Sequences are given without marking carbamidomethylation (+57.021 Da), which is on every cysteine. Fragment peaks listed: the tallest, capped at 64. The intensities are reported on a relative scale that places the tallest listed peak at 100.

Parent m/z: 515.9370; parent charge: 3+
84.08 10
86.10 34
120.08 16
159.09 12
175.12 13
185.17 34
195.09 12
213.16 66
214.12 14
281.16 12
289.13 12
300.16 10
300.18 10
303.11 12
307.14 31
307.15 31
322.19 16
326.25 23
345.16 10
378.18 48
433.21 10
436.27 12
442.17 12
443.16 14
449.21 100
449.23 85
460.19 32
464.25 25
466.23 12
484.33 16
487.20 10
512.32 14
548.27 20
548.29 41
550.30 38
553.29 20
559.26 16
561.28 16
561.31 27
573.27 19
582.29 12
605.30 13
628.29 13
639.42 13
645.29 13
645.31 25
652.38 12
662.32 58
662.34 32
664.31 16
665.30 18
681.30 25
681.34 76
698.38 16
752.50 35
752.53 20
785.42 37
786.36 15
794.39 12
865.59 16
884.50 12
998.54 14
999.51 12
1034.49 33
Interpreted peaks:
m/z 449.23: y4
m/z 213.16: b2
m/z 662.32: y6
m/z 378.18: y3
m/z 548.29: y5
m/z 785.42: b7
m/z 86.10: imm. L/I
m/z 185.17: a2
m/z 1034.49: y10
m/z 460.19: int. WGTD
m/z 307.15: y2
m/z 645.31: y6-NH3
m/z 326.25: b3
m/z 484.33: a4
m/z 998.54: b9
m/z 512.32: b4
m/z 159.09: imm. W
m/z 884.50: b8
m/z 652.38: b6-H2O
Possible identities:
#1 LVIWGTDVNVAACK (secure)
PTMs: only the fixed ones
Mass error: -8.4 ppm
Residues whose order the peaks leave open: L1-V2, G5-D7, C13-K14

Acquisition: The sample is from Homo sapiens. For digestion, trypsin was used. The mass spectrometer was TripleTOF 5600.